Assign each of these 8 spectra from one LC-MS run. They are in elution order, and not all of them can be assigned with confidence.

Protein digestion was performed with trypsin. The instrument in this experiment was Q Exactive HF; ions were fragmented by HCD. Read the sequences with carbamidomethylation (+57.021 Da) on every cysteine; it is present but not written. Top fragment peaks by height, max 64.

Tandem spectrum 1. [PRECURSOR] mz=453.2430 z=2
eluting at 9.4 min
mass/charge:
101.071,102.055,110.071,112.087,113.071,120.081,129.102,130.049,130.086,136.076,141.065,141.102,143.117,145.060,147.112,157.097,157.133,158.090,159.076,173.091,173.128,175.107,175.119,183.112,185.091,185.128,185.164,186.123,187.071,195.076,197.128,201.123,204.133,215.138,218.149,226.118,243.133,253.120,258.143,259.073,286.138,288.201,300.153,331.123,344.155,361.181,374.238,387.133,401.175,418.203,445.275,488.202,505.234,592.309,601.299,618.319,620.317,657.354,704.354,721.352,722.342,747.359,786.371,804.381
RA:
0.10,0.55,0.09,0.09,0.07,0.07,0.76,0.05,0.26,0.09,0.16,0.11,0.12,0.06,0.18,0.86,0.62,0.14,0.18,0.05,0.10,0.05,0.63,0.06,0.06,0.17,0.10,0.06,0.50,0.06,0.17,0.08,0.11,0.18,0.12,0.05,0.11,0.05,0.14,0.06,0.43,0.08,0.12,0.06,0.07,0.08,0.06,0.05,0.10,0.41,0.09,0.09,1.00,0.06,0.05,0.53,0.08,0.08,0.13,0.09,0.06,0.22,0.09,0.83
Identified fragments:
- y1, 147.112
- y2, 218.149
- y4, 374.238
- y5, 445.275
- y6, 592.309
- y7, 721.352
- y7^2, 361.181
- b2, 185.128
- y1-H2O, 129.102
- y1-NH3, 130.086
- y2-NH3, 201.123
- y7-CH4SO, 657.354
- a2, 157.133
- E immonium, 102.055
First choice: ALEM[Oxidation]AGVAK, 90%
Error: +2.9 ppm
Backbone bonds with an ion: 6 of 8
Looks chimeric with: VGELSGGER (2+, m/z 452.23): b2 157.097, y1 175.119, b3 286.138, y4 418.203, y5 505.234, y6 618.319, y7 747.359, y8 804.381

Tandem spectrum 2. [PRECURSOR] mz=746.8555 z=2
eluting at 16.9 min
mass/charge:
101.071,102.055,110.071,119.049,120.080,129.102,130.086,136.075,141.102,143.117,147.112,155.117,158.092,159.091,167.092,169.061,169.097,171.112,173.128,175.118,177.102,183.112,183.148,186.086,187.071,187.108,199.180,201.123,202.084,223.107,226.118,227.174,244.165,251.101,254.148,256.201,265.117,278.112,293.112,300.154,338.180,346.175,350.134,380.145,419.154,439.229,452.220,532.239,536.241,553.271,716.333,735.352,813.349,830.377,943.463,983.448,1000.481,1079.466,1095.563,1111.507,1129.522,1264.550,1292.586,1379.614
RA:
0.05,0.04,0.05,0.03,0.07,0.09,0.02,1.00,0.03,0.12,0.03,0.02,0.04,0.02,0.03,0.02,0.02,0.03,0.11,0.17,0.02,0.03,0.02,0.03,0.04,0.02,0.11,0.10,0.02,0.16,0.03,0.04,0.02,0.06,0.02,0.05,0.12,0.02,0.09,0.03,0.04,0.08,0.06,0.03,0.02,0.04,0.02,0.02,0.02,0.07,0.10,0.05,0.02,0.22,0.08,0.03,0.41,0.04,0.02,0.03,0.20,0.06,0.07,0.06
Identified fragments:
- y1, 175.118
- y2, 338.180
- y3, 439.229
- y4, 553.271
- y5, 716.333
- y6, 830.377
- y7, 943.463
- y8, 1000.481
- y9, 1129.522
- y10, 1292.586
- y11, 1379.614
- b2, 201.123
- y1-NH3, 158.092
- y4-NH3, 536.241
- y6-NH3, 813.349
- y8-NH3, 983.448
- y9-H2O, 1111.507
- b2-H2O, 183.112
- b3-H2O, 346.175
- b5-H2O, 532.239
- a2, 173.128
- int GL-CO, 143.117
- int EG-H2O, 169.061
- int GL, 171.112
- int EG, 187.071
- int SY-CO, 223.107
- int SY, 251.101
- int TY, 265.117
- int NY, 278.112
- int YE, 293.112
- int EGL, 300.154
- int YEG, 350.134
- int SYE, 380.145
- E immonium, 102.055
- Y immonium, 136.075
First choice: LSYEGLNYNTYR, 99%
Error: -2.0 ppm
Backbone bonds with an ion: 11 of 11

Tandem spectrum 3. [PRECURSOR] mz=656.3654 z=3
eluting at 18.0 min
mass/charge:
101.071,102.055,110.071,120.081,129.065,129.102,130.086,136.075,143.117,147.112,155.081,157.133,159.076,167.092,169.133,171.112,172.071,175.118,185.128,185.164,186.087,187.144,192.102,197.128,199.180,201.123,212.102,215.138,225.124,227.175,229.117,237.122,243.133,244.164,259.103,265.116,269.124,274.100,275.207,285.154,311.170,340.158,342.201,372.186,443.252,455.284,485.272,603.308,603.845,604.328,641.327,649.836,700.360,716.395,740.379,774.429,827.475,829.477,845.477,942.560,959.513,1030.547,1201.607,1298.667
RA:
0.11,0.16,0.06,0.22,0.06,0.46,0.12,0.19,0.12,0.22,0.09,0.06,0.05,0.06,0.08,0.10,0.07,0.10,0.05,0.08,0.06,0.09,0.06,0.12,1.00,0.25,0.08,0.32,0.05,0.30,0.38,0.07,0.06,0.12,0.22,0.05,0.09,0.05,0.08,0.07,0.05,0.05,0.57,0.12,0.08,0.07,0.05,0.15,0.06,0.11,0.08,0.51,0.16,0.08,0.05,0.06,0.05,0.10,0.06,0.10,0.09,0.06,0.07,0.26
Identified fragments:
- y1, 147.112
- y2, 275.207
- y6, 774.429
- y7, 845.477
- y8, 959.513
- y9, 1030.547
- y11, 1201.607
- y12, 1298.667
- y12^2, 649.836
- y13^2, 700.360
- b2, 227.175
- b3, 342.201
- b4, 455.284
- y1-H2O, 129.102
- y1-NH3, 130.086
- y12-NH3^2, 641.327
- a2, 199.180
- int PG, 155.081
- int GN, 172.071
- int NA, 186.087
- int LT-CO, 187.144
- int LT-H2O, 197.128
- int ID-CO, 201.123
- int LT, 215.138
- int ID, 229.117
- int PGN, 269.124
- int PGNA, 340.158
- int DLLT, 443.252
- Q immonium, 101.071
- E immonium, 102.055
First choice: LIDLLTPGNANAEEQLKK, 99%
Error: +0.4 ppm
Backbone bonds with an ion: 12 of 17

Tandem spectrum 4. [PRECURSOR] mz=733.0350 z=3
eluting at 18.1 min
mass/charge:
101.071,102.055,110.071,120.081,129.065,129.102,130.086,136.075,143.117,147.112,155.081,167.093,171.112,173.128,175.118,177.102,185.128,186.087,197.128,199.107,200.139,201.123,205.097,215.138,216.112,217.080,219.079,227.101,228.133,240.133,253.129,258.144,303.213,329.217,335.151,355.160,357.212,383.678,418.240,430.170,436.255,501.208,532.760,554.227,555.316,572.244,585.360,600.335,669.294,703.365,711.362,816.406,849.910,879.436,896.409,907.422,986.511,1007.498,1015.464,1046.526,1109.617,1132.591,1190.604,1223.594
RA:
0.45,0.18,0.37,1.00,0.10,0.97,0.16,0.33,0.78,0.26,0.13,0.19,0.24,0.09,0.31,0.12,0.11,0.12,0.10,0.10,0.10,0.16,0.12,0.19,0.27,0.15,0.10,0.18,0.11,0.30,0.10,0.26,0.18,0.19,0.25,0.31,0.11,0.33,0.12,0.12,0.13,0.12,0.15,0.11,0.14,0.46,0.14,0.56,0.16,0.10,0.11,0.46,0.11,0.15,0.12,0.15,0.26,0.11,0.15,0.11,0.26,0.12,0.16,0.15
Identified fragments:
- y1, 147.112
- y5, 600.335
- y7, 816.406
- y9, 986.511
- y11, 1190.604
- b3, 430.170
- b4, 501.208
- b5, 572.244
- b6, 669.294
- b6^2, 335.151
- b7^2, 383.678
- b8, 879.436
- b9, 1007.498
- b10^2, 532.760
- y1-H2O, 129.102
- y1-NH3, 130.086
- y3-NH3, 357.212
- y6-H2O, 711.362
- a1, 102.055
- int GI-CO, 143.117
- int GI, 171.112
- int IS-CO, 173.128
- int GF-CO, 177.102
- int QG, 186.087
- int EP-CO, 199.107
- int QV-CO, 200.139
- int IS, 201.123
- int GF, 205.097
- int SE, 217.080
- int EP, 227.101
- int QV, 228.133
- int AAP, 240.133
- int GIS, 258.144
- int PEQ, 355.160
- int PPLQ, 436.255
- Q immonium, 101.071
- H immonium, 110.071
- F immonium, 120.081
- Y immonium, 136.075
First choice: EYHAAPPLQGFGISEPEQVK, 99%
Error: -0.9 ppm
Backbone bonds with an ion: 12 of 19

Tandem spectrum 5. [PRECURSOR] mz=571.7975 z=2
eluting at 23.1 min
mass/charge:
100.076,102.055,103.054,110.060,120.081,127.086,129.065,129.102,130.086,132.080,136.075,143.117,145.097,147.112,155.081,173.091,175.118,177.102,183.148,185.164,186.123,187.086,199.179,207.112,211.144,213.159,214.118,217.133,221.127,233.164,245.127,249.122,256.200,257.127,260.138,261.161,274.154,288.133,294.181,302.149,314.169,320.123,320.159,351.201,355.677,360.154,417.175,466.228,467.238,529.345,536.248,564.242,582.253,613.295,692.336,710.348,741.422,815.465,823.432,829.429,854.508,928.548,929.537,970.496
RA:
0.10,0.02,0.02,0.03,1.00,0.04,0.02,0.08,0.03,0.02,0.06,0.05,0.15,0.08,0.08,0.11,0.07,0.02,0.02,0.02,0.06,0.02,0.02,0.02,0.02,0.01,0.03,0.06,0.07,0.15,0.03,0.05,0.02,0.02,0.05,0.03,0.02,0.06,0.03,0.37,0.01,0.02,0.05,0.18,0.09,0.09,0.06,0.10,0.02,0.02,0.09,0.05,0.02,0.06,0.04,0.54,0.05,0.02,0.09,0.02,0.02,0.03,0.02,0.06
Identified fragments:
- y1, 147.112
- y2, 294.181
- y3, 351.201
- y4, 466.228
- y5, 613.295
- y6, 710.348
- y6^2, 355.677
- y7, 823.432
- y8, 970.496
- b2, 173.091
- b3, 320.159
- y1-H2O, 129.102
- y1-NH3, 130.086
- y6-H2O, 692.336
- b2-H2O, 155.081
- b3-H2O, 302.149
- a2, 145.097
- int LP-CO, 183.148
- int LP, 211.144
- int PF-CO, 217.133
- int TF-CO, 221.127
- int FL-CO, 233.164
- int PF, 245.127
- int TF, 249.122
- int FL, 261.161
- int FDG, 320.123
- int PFD, 360.154
- int PFDG, 417.175
- int PFDGF, 564.242
- F immonium, 120.081
First choice: ATFLPFDGFK, 99%
Error: -0.3 ppm
Backbone bonds with an ion: 8 of 9

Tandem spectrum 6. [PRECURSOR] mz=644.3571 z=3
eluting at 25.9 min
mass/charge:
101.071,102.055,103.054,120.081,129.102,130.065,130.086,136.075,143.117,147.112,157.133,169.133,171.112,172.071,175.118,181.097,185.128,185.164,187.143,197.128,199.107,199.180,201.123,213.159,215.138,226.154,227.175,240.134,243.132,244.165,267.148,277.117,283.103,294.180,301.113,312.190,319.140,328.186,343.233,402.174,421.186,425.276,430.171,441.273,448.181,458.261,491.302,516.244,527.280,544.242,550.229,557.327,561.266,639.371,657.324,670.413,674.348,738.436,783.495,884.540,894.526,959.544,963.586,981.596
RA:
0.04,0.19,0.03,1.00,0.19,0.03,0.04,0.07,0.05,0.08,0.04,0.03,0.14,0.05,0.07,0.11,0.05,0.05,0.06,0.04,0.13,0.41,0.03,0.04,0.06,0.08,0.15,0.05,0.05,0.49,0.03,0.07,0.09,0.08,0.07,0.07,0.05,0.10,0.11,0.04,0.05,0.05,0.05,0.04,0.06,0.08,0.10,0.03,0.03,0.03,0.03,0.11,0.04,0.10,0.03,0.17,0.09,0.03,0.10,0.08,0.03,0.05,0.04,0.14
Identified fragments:
- y1, 147.112
- y2, 244.165
- y3, 343.233
- y4, 458.261
- y5, 557.327
- y6, 670.413
- y7, 783.495
- y8, 884.540
- y9, 981.596
- y9^2, 491.302
- b2, 227.175
- b5, 527.280
- b6, 674.348
- y1-H2O, 129.102
- y1-NH3, 130.086
- y2-H2O, 226.154
- y9-H2O, 963.586
- b6-NH3, 657.324
- a2, 199.180
- int VP-CO, 169.133
- int PT-CO, 171.112
- int GN, 172.071
- int PT-H2O, 181.097
- int LV-CO, 185.164
- int TI-CO, 187.143
- int VP, 197.128
- int PT, 199.107
- int LV, 213.159
- int TI, 215.138
- int IE, 243.132
- int FE, 277.117
- int EGN-H2O, 283.103
- int PTI-H2O, 294.180
- int EGN, 301.113
- int PTI, 312.190
- int GNF, 319.140
- int LVD, 328.186
- int PTIL, 425.276
- int EGNF, 448.181
- int PTILVD, 639.371
- E immonium, 102.055
- F immonium, 120.081
First choice: LIEGNFFEPTILVDVPK, 50%; or IIEGNFFEPTILVDVPK, 50%
The sequence fits with Ile and with Leu.

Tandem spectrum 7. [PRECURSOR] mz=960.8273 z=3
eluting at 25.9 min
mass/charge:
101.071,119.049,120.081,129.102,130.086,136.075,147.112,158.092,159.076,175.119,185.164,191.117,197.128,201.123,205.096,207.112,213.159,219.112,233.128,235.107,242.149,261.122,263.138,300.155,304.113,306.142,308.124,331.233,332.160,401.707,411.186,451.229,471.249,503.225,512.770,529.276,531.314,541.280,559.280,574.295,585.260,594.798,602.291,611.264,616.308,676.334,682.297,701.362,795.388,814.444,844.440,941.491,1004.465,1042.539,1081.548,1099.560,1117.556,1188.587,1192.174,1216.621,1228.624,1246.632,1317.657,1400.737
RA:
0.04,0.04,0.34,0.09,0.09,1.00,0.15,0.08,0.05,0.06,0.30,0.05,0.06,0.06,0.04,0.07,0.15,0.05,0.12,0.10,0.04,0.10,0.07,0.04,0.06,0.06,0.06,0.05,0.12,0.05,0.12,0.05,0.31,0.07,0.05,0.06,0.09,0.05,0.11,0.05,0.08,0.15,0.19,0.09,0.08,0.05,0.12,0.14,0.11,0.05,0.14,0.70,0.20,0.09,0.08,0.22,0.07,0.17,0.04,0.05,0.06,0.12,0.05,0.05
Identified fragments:
- y1, 147.112
- y3, 331.233
- y5, 531.314
- y8, 844.440
- y9, 941.491
- y9^2, 471.249
- y10, 1042.539
- y11, 1099.560
- y12, 1246.632
- y13, 1317.657
- b2, 213.159
- b8, 814.444
- b12, 1216.621
- b14, 1400.737
- y1-H2O, 129.102
- y1-NH3, 130.086
- y10-H2O^2, 512.770
- y11-H2O, 1081.548
- y11-H2O^2, 541.280
- y12-H2O, 1228.624
- a2, 185.164
- int GT, 159.076
- int AF-CO, 191.117
- int VT, 201.123
- int FG, 205.096
- int YA-CO, 207.112
- int AF, 219.112
- int PY-CO, 233.128
- int YA, 235.107
- int PY, 261.122
- int DIA, 300.155
- int TSD, 304.113
- int AYA, 306.142
- int PYA, 332.160
- int PPTD, 411.186
- int PYAGN, 503.225
- int PYAGNV, 602.291
- int PPTDAE, 611.264
- F immonium, 120.081
- Y immonium, 136.075
First choice: VIPYAGNVVTSDIAYAFGTPPTDAEAIK, 90%
Error: +0.3 ppm
Backbone bonds with an ion: 13 of 27

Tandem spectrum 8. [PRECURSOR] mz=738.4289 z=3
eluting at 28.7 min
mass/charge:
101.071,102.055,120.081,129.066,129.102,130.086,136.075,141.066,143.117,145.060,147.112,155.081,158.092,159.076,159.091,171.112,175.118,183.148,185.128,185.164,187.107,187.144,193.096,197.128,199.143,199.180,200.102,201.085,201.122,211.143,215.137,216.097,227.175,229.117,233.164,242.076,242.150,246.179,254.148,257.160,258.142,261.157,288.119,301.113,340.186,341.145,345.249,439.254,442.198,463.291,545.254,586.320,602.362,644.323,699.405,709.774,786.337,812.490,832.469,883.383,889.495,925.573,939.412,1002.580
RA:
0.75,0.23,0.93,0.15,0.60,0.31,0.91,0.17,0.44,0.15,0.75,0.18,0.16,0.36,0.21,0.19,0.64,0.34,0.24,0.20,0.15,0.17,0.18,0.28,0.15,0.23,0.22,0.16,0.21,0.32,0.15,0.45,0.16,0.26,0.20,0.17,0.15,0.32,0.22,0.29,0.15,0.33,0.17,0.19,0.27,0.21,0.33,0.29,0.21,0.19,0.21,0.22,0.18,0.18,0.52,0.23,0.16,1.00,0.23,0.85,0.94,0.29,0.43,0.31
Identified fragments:
- y1, 147.112
- y2, 246.179
- y3, 345.249
- y8, 832.469
- y9, 889.495
- y10, 1002.580
- b2, 211.143
- b6, 699.405
- b7, 812.490
- b8, 925.573
- y1-H2O, 129.102
- y1-NH3, 130.086
- a2, 183.148
- int LGS, 258.142
- int SEA, 288.119
- int PIE, 340.186
- int PIEV, 439.254
- int PIEVF, 586.320
- Q immonium, 101.071
- E immonium, 102.055
- F immonium, 120.081
First choice: LPIEVFLIASQLGSSEALVVK, 99%
Error: -3.2 ppm
Backbone bonds with an ion: 10 of 20